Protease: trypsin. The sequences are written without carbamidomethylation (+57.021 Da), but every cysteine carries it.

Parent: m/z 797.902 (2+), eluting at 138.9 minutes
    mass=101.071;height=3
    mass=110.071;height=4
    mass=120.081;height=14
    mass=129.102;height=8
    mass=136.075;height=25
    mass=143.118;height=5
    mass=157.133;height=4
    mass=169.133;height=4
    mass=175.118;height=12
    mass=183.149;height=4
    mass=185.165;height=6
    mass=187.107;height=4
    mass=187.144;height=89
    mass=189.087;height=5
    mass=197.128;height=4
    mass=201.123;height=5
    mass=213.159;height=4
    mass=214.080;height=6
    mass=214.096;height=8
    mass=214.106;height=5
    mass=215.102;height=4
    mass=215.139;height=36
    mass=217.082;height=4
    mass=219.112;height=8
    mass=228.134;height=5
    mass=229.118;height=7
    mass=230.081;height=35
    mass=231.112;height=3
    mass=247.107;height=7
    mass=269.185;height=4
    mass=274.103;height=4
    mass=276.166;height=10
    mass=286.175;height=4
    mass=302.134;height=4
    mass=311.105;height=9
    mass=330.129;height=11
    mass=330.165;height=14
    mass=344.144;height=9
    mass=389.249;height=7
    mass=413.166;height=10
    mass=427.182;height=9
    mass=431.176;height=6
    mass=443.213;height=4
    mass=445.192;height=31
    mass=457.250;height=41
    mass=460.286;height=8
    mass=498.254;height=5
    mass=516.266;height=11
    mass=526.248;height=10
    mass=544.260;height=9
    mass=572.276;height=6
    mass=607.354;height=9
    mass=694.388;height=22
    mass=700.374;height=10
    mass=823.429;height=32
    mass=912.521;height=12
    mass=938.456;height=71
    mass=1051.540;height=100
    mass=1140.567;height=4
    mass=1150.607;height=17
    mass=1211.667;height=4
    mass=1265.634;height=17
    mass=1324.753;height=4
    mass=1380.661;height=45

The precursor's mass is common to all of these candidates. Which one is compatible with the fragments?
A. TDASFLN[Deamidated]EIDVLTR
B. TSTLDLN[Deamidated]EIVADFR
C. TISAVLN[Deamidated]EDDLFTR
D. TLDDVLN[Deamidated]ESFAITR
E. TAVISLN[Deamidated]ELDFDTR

Answer: D
Looking at matched b and y ions, we get 4 for A, 2 for B, 5 for C, 16 for D and 3 for E.

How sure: 99%
Fragment annotation: 120.081 is imm F, 175.118 is y1, 185.165 is internal-VL-CO, 187.107 is internal-DV-CO, 187.144 is a2, 189.087 is internal-ES-CO, 197.128 is b2-H2O, 201.123 is internal-LD-CO, 213.159 is internal-VL, 215.102 is internal-DV, 215.139 is b2, 217.082 is internal-ES, 219.112 is internal-FA, 229.118 is internal-LD, 276.166 is y2, 286.175 is internal-AIT, 330.129 is internal-DDV, 330.165 is b3, 344.144 is internal-LDD, 389.249 is y3, 427.182 is b4-H2O, 443.213 is internal-LDDV, 445.192 is b4, 460.286 is y4, 516.266 is a5, 526.248 is b5-H2O, 544.260 is b5, 607.354 is y5, 694.388 is y6, 823.429 is y7, 938.456 is y8, 1051.540 is y9, 1150.607 is y10, 1265.634 is y11, 1380.661 is y12